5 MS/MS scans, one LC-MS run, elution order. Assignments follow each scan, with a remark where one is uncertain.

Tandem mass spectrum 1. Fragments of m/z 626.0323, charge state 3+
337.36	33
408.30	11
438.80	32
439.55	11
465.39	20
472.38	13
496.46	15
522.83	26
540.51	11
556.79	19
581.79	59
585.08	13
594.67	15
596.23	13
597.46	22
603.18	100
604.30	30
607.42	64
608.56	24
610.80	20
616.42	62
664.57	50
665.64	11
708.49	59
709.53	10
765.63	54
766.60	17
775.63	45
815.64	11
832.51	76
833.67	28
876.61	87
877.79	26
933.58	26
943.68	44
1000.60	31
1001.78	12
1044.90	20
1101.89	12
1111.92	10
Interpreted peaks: no ion series assigned
Peptide call: no reliable match

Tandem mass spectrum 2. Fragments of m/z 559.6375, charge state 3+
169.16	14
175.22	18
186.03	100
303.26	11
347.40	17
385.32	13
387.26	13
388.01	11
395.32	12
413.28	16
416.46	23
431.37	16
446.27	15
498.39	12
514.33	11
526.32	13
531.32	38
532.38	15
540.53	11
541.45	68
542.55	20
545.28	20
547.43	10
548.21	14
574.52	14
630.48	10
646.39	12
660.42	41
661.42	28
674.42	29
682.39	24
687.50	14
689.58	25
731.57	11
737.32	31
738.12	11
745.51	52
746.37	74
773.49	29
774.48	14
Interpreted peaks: 169.16 is b2-NH3, 175.22 is y1, 186.03 is b2, 303.26 is y2, 385.32 is b4, 416.46 is y3, 545.28 is y4, 674.42 is y5, 682.39 is y11++, 746.37 is y12++
Peptide call: GKQAFTQ[Deamidated]QIEELKR
Probability: 45%
Competing matches: GKQAFTQQ[Deamidated]IEELKR (45%)
The doubt is over which residue is modified.

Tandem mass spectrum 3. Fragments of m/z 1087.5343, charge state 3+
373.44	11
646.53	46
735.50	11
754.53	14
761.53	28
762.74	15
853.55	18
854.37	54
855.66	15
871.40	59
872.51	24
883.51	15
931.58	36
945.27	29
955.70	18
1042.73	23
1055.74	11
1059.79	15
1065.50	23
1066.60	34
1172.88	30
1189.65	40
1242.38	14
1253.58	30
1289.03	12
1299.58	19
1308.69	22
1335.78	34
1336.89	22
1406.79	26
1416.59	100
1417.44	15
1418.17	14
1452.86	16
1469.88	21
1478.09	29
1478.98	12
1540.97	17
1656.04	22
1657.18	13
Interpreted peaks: 373.44 is y3, 646.53 is y6, 735.50 is b13++, 761.53 is y7, 853.55 is b7-H2O, 854.37 is b7-NH3, 871.40 is b7, 872.51 is b7 iso1, 883.51 is b16-H2O++, 931.58 is y9, 1042.73 is y10-NH3, 1059.79 is y10, 1065.50 is b9-H2O, 1066.60 is b9-NH3, 1172.88 is y11, 1335.78 is y12, 1336.89 is y12 iso1, 1406.79 is y13, 1452.86 is b13-NH3, 1469.88 is b13, 1478.09 is y14, 1478.98 is y14 iso1, 1540.97 is b14, 1656.04 is b15, 1657.18 is b15 iso1
Peptide call: QREEQAEPDGTEVADKAAYLQGLN[Deamidated]SADLLK
Probability: 85%
Competing matches: something else (15%)
Modified residues: deamidation on N24
Chemical formula: C138H222N38O53
Bond coverage: 13 of 29

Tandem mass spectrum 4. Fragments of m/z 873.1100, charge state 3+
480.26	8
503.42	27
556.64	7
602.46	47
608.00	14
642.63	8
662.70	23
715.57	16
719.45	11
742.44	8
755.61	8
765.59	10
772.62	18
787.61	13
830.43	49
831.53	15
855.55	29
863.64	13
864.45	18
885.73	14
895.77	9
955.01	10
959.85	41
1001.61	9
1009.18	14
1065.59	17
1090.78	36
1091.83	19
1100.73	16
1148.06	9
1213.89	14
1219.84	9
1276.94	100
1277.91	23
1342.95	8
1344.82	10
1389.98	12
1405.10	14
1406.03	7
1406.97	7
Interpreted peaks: 503.42 is y4, 556.64 is b4, 602.46 is y5, 662.70 is b11-H2O++, 715.57 is y6, 755.61 is b6-NH3 or b13-H2O++, 772.62 is b6, 885.73 is b7, 959.85 is y8, 1090.78 is y9, 1091.83 is y9 iso1, 1100.73 is b9, 1213.89 is b10, 1219.84 is y10, 1276.94 is y11, 1277.91 is y11 iso1
Peptide call: [Carbamidomethyl]-KKLETDISQIQGEMEDIVQEAR
Probability: 45%
Competing matches: KK[Carbamidomethyl]LETDISQIQGEMEDIVQEAR (10%); K[Carbamidomethyl]KLETDISQIQGEMEDIVQEAR (10%); something else (35%)
The doubt is over which residue is modified.

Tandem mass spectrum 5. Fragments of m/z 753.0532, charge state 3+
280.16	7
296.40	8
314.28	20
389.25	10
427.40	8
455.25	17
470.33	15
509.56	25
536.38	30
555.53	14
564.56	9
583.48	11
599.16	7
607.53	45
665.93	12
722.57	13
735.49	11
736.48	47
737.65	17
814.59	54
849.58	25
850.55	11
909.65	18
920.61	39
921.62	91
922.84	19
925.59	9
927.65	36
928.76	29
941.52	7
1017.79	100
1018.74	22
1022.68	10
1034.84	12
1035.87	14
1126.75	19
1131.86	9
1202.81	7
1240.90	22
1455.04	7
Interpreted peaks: 314.28 is y3-H2O, 389.25 is y4, 509.56 is y10++, 536.38 is y5, 607.53 is y6, 665.93 is y13++, 722.57 is y14++, 736.48 is y7, 737.65 is y7 iso1, 814.59 is b7, 849.58 is y8, 850.55 is y8 iso1, 909.65 is b8-H2O, 920.61 is y9, 927.65 is b8, 1017.79 is y10, 1018.74 is y10 iso1, 1126.75 is b10, 1131.86 is y11, 1202.81 is y12, 1240.90 is b11
Peptide call: [Carbamidomethyl]-GTLEDQIIQANPALEAFGNAK
Probability: 55%
Competing matches: GTLED[Carbamidomethyl]QIIQANPALEAFGNAK (10%); GTLE[Carbamidomethyl]DQIIQANPALEAFGNAK (5%); something else (30%)
The doubt is over which residue is modified.

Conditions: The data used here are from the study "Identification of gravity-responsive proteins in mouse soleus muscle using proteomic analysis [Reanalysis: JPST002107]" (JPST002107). Material from Mus musculus was analysed. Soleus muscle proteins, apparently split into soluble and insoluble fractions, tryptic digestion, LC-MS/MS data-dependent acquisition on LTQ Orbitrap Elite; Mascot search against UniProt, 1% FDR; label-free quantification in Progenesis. Cleavage enzyme: trypsin. MS2 spectra: CID, acquired on LTQ Orbitrap Elite. Fragment tolerance: 0.5 m/z.